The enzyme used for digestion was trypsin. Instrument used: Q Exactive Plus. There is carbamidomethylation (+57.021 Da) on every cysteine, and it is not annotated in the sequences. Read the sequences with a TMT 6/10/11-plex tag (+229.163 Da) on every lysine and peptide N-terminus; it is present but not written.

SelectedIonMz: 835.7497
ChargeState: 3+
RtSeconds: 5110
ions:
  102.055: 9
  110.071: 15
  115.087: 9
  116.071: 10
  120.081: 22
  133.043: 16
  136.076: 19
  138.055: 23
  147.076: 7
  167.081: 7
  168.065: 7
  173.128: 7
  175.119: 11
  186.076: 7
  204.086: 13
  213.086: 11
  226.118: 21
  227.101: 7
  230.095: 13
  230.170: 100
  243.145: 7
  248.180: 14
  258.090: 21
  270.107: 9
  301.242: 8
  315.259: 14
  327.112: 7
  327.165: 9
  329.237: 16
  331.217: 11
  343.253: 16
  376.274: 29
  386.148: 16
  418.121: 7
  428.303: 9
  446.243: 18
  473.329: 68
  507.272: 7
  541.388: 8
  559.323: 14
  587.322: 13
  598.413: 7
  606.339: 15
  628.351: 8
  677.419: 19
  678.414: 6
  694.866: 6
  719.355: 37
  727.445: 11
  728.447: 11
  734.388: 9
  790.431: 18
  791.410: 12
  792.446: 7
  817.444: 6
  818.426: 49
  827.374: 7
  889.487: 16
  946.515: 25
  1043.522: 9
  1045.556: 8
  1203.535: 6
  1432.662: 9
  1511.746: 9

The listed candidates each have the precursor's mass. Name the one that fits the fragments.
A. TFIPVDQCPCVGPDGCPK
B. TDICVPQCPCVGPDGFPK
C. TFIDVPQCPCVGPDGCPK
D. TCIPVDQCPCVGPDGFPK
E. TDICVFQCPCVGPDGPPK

Option B.

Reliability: 99%
Peak assignments:
Imm-F: 120.081
Imm-C(cam): 133.043
cleaved tag: 230.170
int(GPD): 270.107
b1: 331.217
y1: 376.274
int(PQC): 386.148
int(CPC): 418.121
b2: 446.243
y2: 473.329
b3: 559.323
y4: 677.419
b4: 719.355
a5: 790.431
y5: 792.446
b5: 818.426
y6: 889.487
y7: 946.515
b7: 1043.522